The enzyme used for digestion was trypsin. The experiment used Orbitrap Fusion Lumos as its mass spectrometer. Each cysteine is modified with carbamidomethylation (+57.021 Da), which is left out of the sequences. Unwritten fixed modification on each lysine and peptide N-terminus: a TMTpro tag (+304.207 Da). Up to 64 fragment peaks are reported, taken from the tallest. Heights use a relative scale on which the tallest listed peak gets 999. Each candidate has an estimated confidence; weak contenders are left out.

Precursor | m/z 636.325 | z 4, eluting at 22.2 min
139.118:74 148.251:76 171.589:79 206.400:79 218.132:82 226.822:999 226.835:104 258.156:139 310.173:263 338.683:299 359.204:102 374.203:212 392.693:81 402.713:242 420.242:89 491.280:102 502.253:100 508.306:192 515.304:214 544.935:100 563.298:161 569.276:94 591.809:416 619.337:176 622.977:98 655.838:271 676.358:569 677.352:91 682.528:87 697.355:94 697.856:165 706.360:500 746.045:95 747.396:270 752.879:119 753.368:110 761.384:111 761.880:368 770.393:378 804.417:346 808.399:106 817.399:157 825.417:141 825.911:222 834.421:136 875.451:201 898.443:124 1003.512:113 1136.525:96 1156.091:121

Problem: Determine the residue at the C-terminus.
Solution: Arginine (R)

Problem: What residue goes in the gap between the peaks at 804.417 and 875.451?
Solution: The step is 71.034; alanine (A) has residue mass 71.037 and matches it.

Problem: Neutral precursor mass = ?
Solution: The calculation (m/z − 1.00728) × 4 returns 2541.271 Da.

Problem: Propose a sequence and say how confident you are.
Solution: S[+27.9949]AQGAGAQQTQGGGQRPDSRPR
Confidence: probable

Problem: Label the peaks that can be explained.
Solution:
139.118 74 unknown
148.251 76 unknown
171.589 79 unknown
206.400 79 unknown
218.132 82 unknown
226.822 999 unknown
226.835 104 unknown
258.156 139 y4(2+)
310.173 263 unknown
338.683 299 unknown
359.204 102 unknown
374.203 212 unknown
392.693 81 unknown
402.713 242 unknown
420.242 89 b1
491.280 102 b2
502.253 100 unknown
508.306 192 unknown
515.304 214 y4
544.935 100 unknown
563.298 161 y10(2+)
569.276 94 unknown
591.809 416 y11(2+)
619.337 176 b3
622.977 98 y18(3+)
655.838 271 y12(2+)
676.358 569 b4
677.352 91 unknown
682.528 87 unknown
697.355 94 y13-18(2+)
697.856 165 unknown
706.360 500 y13(2+)
746.045 95 unknown
747.396 270 b5
752.879 119 unknown
753.368 110 unknown
761.384 111 y14-18(2+)
761.880 368 y14-17(2+)
770.393 378 y14(2+)
804.417 346 b6
808.399 106 unknown
817.399 157 unknown
825.417 141 y15-18(2+)
825.911 222 y15-17(2+)
834.421 136 y15(2+)
875.451 201 b7
898.443 124 y17(2+)
1003.512 113 b8
1136.525 96 unknown
1156.091 121 unknown

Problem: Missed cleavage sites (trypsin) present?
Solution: None.

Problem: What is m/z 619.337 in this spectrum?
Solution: m/z 619.337 is due to b3, that is, the first 3 residues (SAQ), charge 1+.

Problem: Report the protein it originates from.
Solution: ATP-dependent RNA helicase (rhlB, Q6MHS8), residues 463 to 484.